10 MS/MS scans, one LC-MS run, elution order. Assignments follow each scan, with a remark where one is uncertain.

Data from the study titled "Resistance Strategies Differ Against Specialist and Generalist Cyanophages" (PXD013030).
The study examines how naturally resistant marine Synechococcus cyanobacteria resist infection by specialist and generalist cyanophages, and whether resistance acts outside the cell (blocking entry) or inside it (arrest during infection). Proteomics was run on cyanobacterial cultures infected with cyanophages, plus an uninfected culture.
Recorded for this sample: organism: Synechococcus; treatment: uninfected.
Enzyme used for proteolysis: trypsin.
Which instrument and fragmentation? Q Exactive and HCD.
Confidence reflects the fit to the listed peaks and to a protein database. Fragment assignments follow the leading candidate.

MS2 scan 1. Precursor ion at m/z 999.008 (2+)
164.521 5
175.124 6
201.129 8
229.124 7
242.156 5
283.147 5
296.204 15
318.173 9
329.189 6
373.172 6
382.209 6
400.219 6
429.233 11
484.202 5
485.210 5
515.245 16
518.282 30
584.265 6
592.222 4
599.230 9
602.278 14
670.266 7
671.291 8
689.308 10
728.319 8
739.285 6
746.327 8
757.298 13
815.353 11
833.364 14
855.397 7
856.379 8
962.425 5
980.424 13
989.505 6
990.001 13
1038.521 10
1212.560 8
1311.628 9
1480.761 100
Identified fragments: [(855.397, "y7"), (1212.560, "y10"), (1311.628, "y11"), (989.505, "prec-H2O 2+"), (990.001, "prec-NH3 2+")]
ID: IGSNVTIVNKDHVEEADR via the M+1 peak
Match probability: 55%
Lower-ranked matches: IGSN(+0.98)VTIVNKDHVEEADR (prob. 5%)
The 1 Da shift has two readings: isotope or deamidation.

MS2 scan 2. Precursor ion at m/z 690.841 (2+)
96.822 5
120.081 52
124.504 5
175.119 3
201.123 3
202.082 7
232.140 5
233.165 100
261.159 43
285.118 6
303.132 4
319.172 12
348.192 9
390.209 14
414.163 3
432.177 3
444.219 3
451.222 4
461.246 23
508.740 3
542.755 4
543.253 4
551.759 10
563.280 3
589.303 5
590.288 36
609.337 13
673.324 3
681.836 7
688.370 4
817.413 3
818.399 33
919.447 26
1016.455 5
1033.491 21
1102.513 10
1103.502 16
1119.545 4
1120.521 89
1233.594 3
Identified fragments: [(175.119, "y1"), (232.140, "y2"), (319.172, "y3"), (390.209, "y4"), (461.246, "y5"), (590.288, "y6"), (818.399, "y8"), (919.447, "y9"), (1033.491, "y10"), (1120.521, "y11"), (1233.594, "y12"), (261.159, "b2"), (348.192, "b3"), (563.280, "b5"), (451.222, "y9-H2O 2+"), (1016.455, "y10-NH3"), (508.740, "y10-NH3 2+"), (1102.513, "y11-H2O"), (1103.502, "y11-NH3"), (551.759, "y11-H2O 2+"), (444.219, "b4-H2O"), (233.165, "a2"), (681.836, "prec-H2O 2+"), (201.123, "internal LS"), (202.082, "internal SN"), (285.118, "internal SNT-H2O"), (303.132, "internal SNT"), (120.081, "Imm-F")]
ID: FLSNTEVQ(+0.98)AASGR
Match probability: 90%
Lower-ranked matches: none close
Chemical formula: C58H93N17O22; Theoretical neutral mass: 1379.6681 Da; Explained intensity: 91%

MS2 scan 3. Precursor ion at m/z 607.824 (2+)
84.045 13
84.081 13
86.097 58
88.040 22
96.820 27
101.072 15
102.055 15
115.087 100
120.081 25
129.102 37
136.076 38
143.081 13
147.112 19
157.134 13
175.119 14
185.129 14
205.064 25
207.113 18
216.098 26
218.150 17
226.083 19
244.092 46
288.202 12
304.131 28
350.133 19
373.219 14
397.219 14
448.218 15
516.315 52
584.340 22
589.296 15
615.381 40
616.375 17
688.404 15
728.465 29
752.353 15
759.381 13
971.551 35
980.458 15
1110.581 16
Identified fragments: [(147.112, "y1"), (218.150, "y2"), (516.315, "y5"), (615.381, "y6"), (728.465, "y7"), (971.551, "y9"), (244.092, "b2"), (129.102, "y1-H2O"), (226.083, "b2-H2O"), (980.458, "b9-NH3"), (88.040, "a1"), (216.098, "a2"), (84.045, "Imm-Q-NH3"), (84.081, "Imm-K-NH3"), (86.097, "Imm-L/I"), (101.072, "Imm-Q")]
ID: N(+0.98)QDQLVGQIAK
Match probability: 70%
Lower-ranked matches: NQ(+0.98)DQLVGQIAK (prob. 25%)
The peaks do not settle the modification site.

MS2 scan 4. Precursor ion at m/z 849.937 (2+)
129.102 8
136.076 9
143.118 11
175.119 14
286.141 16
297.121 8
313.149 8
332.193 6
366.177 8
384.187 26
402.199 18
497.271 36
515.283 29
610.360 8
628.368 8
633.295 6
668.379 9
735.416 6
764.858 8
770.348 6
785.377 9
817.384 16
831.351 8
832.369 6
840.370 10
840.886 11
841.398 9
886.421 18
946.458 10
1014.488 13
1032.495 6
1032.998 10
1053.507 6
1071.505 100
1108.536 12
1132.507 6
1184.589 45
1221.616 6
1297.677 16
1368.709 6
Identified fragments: [(332.193, "y4"), (785.377, "y9"), (886.421, "y10"), (1014.488, "y11"), (1071.505, "y12"), (1184.589, "y13"), (1297.677, "y14"), (1368.709, "y15"), (402.199, "b5"), (515.283, "b6"), (628.368, "b7"), (129.102, "y1-H2O"), (1053.507, "y12-H2O"), (313.149, "b4-H2O"), (384.187, "b5-H2O"), (497.271, "b6-H2O"), (610.360, "b7-H2O")]
ID: SAATALIGQTN(-17.03)TPASGGAK
Match probability: 35%
Lower-ranked matches: none close

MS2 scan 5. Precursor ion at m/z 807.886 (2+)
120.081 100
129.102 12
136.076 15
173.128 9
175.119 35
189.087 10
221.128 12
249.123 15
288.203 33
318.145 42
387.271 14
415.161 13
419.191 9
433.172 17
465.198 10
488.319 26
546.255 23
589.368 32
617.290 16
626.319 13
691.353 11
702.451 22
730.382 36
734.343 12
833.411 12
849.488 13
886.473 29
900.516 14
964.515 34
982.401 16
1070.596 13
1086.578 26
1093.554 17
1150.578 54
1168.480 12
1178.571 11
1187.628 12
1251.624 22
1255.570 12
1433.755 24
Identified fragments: [(175.119, "y1"), (288.203, "y2"), (387.271, "y3"), (488.319, "y4"), (589.368, "y5"), (702.451, "y6"), (849.488, "y7"), (964.515, "y8"), (1093.554, "y9"), (1150.578, "y10"), (189.087, "b2"), (465.198, "b4"), (900.516, "y8-CH4SO"), (1086.578, "y10-CH4SO"), (318.145, "b3-H2O"), (120.081, "Imm-F")]
ID: TSFT(+27.99)GEDM(+15.99)LTTVLR
Match probability: 55%
Lower-ranked matches: TS(+27.99)FTGEDM(+15.99)LTTVLR (prob. 15%); T(+27.99)SFTGEDM(+15.99)LTTVLR (prob. 10%); (+27.99)-TSFTGEDM(+15.99)LTTVLR (prob. 10%)
The peaks do not settle the modification site.

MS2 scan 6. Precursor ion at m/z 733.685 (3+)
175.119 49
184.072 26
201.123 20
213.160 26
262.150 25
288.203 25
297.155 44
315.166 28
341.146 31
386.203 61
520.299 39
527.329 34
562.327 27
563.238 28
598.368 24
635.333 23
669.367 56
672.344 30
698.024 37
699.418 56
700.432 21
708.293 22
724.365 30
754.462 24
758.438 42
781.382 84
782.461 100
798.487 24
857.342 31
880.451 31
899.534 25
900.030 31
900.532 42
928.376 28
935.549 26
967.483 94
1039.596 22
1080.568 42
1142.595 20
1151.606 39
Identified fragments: [(175.119, "y1"), (262.150, "y2"), (563.238, "y5"), (857.342, "y7"), (928.376, "y8"), (708.293, "y12 2+"), (669.367, "b7"), (782.461, "b8"), (635.333, "b12 2+"), (341.146, "internal PEN")]
ID: RGADLVGLPENFAFM(+15.99)GEDSR via the M+2 peak
Match probability: 90%
Lower-ranked matches: none close
Chemical formula: C94H145N27O32S; Theoretical neutral mass: 2196.0270 Da; Explained intensity: 27%

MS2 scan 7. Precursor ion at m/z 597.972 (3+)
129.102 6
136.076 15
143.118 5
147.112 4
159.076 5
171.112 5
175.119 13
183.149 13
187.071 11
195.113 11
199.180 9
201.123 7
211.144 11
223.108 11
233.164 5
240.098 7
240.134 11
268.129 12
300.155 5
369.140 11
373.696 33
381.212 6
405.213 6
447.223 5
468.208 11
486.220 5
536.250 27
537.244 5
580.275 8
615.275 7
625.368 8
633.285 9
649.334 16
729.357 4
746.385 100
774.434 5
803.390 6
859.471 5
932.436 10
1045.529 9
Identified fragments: [(175.119, "y1"), (405.213, "y3"), (536.250, "y4"), (649.334, "y5"), (373.696, "y6 2+"), (859.471, "y7"), (486.220, "b4"), (633.285, "b5"), (803.390, "b7"), (932.436, "b8"), (1045.529, "b9"), (240.098, "b2-H2O"), (369.140, "b3-H2O"), (468.208, "b4-H2O"), (615.275, "b5-H2O"), (143.118, "internal IG-CO"), (159.076, "internal GE-CO"), (171.112, "internal IG"), (183.149, "internal LP-CO"), (187.071, "internal GE"), (211.144, "internal LP"), (300.155, "internal IGE"), (447.223, "internal FIGE")]
ID: EQEVFIGELPLMTER via the M+1 peak
Match probability: 99%
Lower-ranked matches: none close
Chemical formula: C79H127N19O26S; Theoretical neutral mass: 1789.8920 Da; Explained intensity: 51%

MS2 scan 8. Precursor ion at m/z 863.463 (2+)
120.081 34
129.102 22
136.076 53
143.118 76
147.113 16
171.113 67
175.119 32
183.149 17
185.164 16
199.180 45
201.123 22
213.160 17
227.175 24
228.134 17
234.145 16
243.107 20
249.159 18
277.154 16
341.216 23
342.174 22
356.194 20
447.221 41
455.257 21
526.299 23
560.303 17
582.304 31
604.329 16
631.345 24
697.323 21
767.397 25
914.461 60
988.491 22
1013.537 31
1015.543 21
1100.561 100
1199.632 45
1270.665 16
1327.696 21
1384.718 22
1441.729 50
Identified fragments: [(147.113, "y1"), (234.145, "y2"), (604.329, "y5"), (767.397, "y6"), (914.461, "y7"), (1013.537, "y8"), (1100.561, "y9"), (1199.632, "y10"), (1270.665, "y11"), (1327.696, "y12"), (1384.718, "y13"), (1441.729, "y14"), (171.113, "b2"), (341.216, "b4"), (455.257, "b6"), (526.299, "b7"), (129.102, "y1-H2O"), (143.118, "a2"), (185.164, "internal VL-CO"), (201.123, "internal LS"), (213.160, "internal VL"), (228.134, "internal LGG"), (243.107, "internal GGGA"), (120.081, "Imm-F"), (136.076, "Imm-Y")]
ID: AVLGGGAVSVFYEQLSK via the M+1 peak
Match probability: 99%
Lower-ranked matches: none close
Chemical formula: C79H125N19O24; Theoretical neutral mass: 1723.9145 Da; Explained intensity: 69%

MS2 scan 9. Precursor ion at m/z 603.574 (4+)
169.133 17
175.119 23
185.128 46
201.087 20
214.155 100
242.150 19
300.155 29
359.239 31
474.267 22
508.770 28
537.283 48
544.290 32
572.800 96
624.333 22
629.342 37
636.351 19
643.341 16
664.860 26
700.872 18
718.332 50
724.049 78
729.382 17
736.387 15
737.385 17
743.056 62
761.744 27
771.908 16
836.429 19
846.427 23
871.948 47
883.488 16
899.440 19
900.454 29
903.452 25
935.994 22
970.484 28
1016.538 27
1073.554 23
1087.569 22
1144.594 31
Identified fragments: [(175.119, "y1"), (359.239, "y3"), (474.267, "y4"), (718.332, "y6"), (903.452, "y7"), (1016.538, "y8"), (508.770, "y8 2+"), (1073.554, "y9"), (537.283, "y9 2+"), (1144.594, "y10"), (572.800, "y10 2+"), (629.342, "y11 2+"), (664.860, "y12 2+"), (729.382, "y13 2+"), (900.454, "y17 2+"), (643.341, "y18 3+"), (743.056, "y21 3+"), (185.128, "b2"), (300.155, "b3"), (883.488, "b9"), (201.087, "internal AE"), (242.150, "internal IAG")]
ID: ALDAIKAEAAEAIAGLK(+57.02)EDDAIR
Match probability: 65%
Lower-ranked matches: none close

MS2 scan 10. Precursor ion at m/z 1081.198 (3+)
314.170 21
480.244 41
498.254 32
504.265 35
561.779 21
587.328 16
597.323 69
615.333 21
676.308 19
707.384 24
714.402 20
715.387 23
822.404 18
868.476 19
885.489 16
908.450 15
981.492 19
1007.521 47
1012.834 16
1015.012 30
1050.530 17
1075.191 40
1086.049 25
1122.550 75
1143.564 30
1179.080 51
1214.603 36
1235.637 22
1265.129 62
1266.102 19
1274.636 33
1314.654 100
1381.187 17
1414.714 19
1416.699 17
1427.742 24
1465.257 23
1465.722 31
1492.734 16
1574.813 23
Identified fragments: [(707.384, "y7"), (822.404, "y8"), (1007.521, "y10"), (504.265, "y10 2+"), (1122.550, "y11"), (561.779, "y11 2+"), (1235.637, "y12"), (1492.734, "y14"), (981.492, "y19 2+"), (1274.636, "y24 2+"), (1381.187, "y26 2+"), (1416.699, "y27 2+"), (1012.834, "y29 3+"), (1266.102, "y24-NH3 2+"), (676.308, "b7-NH3"), (1075.191, "prec-NH3 3+")]
ID: GFGFANVDDEKVADAVIEQLN(+0.98)GKDFGGSALR via the M+1 peak
Match probability: 75%
Lower-ranked matches: none close